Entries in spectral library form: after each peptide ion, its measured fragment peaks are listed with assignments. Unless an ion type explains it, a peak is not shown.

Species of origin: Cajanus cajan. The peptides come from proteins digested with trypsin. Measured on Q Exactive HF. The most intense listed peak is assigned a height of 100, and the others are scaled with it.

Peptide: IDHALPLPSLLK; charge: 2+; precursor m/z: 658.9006
[130.086,28][y1-17] [147.113,37][y1] [201.123,9][a2] [260.197,25][y2] [280.166,20][int(LPS-18)] [298.176,18][int(LPS)]
[322.187,9][int(HAL)] [324.130,24][int(DHA)] [348.166,23][b3-18] [366.177,52][b3] [411.260,20][int(LPSL)] [419.205,8][b4-18]
[437.215,68][b4] [522.305,10][a5] [550.298,40][b5] [557.365,88][y5] [621.396,20][int(PLPSLL)] [760.434,20][b7]
[767.502,100][y7] [880.588,35][y8] [951.622,23][y9]
Chance of being right: 99%

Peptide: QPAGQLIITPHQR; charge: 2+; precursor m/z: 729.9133
[175.119,52][y1] [208.108,26][b2-18] [226.120,5][b2] [227.176,5][int(LI)] [257.125,24][int(AGQ)] [286.151,6][y2-17]
[337.151,7][b4-17] [354.178,16][b4] [465.208,35][b5-17] [519.278,7][y4-18] [537.291,32][y4] [578.294,26][b6-17]
[638.336,31][y5] [720.909,100][prec-18^2] [751.420,72][y6] [864.506,65][y7] [977.588,44][y8] [1105.640,6][y9]
[1162.671,8][y10] [1233.704,29][y11]
Chance of being right: 99%

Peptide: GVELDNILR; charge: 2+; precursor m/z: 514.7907
[157.097,42][b2] [158.092,5][y1-17] [175.119,38][y1] [200.139,4][int(NI-28)] [201.123,10][int(VE-28)] [215.139,16][int(EL-28)]
[225.123,8][int(EL-18)] [228.134,4][int(NI)] [229.119,3][int(VE)] [230.077,12][int(DN)] [243.134,11][int(EL)] [271.176,9][y2-17]
[286.140,12][b3] [288.203,26][y2] [341.219,4][int(NIL)] [343.161,13][int(LDN)] [384.261,3][y3-17] [401.287,14][y3]
[456.246,5][int(LDNI)] [472.204,3][int(ELDN)] [498.303,7][y4-17] [613.331,12][y5-17] [630.357,78][y5] [726.416,3][y6-17]
[743.441,77][y6] [855.464,5][y7-17] [872.484,100][y7]
Chance of being right: 99%

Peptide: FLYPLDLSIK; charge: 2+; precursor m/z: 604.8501
[130.086,3][y1-17] [136.076,51][imm Y] [147.113,11][y1] [183.150,11][int(PL-28)] [201.123,4][int(LS)] [211.144,9][int(PL)]
[229.118,2][int(LD)] [233.165,100][a2] [260.196,2][y2] [261.160,38][b2] [298.139,3][int(DLS-18)] [316.150,4][int(DLS)]
[326.171,48][int(PLD)] [347.229,13][y3] [393.242,19][y7^2] [439.255,15][int(PLDL)] [442.302,3][y4-18] [460.313,20][y4]
[489.235,6][int(YPLD)] [526.286,14][int(PLDLS)] [575.339,17][y5] [639.368,7][int(PLDLSI)] [688.424,19][y6] [767.466,4][y7-18]
[785.477,69][y7] [930.529,3][y8-18] [948.539,35][y8]
Chance of being right: 99%

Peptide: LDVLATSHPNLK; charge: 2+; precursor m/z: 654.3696
[147.113,12][y1] [201.123,14][a2] [229.119,55][b2] [260.197,9][y2] [325.187,14][int(PNL)] [328.187,52][b3]
[397.182,9][int(ATSH)] [471.293,100][y4] [490.779,8][y9^2] [608.351,12][y5] [695.385,20][y6] [796.432,40][y7]
[849.461,13][y8-18] [867.469,78][y8] [980.553,45][y9] [1079.617,10][y10]
Chance of being right: 99%

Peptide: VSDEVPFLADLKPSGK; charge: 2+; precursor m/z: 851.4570
[147.113,2][y1] [187.108,7][b2] [197.129,4][int(VP)] [201.123,4][int(EV-28)] [203.066,9][int(SD)] [217.082,3][int(DE-28)]
[217.134,16][int(PF-28)] [229.119,9][int(EV)] [242.186,2][int(LK)] [245.077,24][int(DE)] [245.129,22][int(PF)] [284.124,15][b3-18]
[291.167,5][y3] [300.155,4][int(LAD)] [302.135,18][b3] [314.098,5][int(SDE-18)] [332.109,36][int(SDE)] [344.145,14][int(DEV)]
[358.213,15][int(PFL)] [370.210,4][y4-18] [388.219,32][y4] [403.182,19][a4] [413.168,10][b4-18] [429.250,8][int(PFLA)]
[431.177,51][b4] [502.251,11][a5] [516.316,14][y5] [530.245,6][b5] [544.277,29][int(PFLAD)] [586.836,10][y11^2]
[629.398,14][y6] [657.360,20][int(PFLADL)] [744.427,10][y7] [815.463,14][y8] [928.545,12][y9] [1075.616,10][y10]
[1154.654,5][y11-18] [1172.668,100][y11] [1271.736,4][y12] [1515.800,2][y14]
Chance of being right: 99%